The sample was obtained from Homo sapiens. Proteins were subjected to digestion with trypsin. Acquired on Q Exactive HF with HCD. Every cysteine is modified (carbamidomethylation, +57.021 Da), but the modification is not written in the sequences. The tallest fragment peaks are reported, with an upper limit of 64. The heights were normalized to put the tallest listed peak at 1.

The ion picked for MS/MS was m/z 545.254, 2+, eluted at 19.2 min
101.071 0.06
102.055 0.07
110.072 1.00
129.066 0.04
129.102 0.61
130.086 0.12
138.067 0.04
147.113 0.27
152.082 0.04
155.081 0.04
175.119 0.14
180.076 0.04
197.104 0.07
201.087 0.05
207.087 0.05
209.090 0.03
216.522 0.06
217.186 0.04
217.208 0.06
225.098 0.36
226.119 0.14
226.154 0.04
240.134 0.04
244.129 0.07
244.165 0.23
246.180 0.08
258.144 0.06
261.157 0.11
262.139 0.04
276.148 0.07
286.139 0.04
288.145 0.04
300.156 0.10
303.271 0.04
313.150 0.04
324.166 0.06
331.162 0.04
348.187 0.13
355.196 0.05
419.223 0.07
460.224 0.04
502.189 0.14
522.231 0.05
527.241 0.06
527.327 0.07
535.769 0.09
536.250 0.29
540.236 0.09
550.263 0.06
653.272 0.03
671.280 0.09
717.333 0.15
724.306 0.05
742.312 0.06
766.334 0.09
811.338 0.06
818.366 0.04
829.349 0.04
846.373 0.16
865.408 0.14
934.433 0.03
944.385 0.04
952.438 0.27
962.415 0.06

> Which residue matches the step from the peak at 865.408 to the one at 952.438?
Between the peaks lies a gap of 87.030, matching serine (S), for which the residue mass is 87.032.

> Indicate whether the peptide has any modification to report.
The answer is no.

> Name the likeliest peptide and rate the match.
HSVSEMASNK
P(correct): 99%

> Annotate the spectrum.
147.113 (y1) | 261.157 (y2) | 348.187 (y3) | 419.223 (y4) | 550.263 (y5) | 766.334 (y7) | 865.408 (y8) | 952.438 (y9) | 225.098 (b2) | 324.166 (b3) | 540.236 (b5) | 671.280 (b6) | 742.312 (b7) | 829.349 (b8) | 129.102 (y1-18) | 130.086 (y1-17) | 244.129 (y2-17) | 331.162 (y3-17) | 934.433 (y9-18) | 207.087 (b2-18) | 522.231 (b5-18) | 653.272 (b6-18) | 724.306 (b7-18) | 811.338 (b8-18) | 197.104 (a2) | 536.250 (precursor-18(2+)) | 102.055 (imm. E) | 110.072 (imm. H)

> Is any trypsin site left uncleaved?
No.

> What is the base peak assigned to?
You are looking at imm. H at m/z 110.072, which corresponds to the immonium ion of histidine.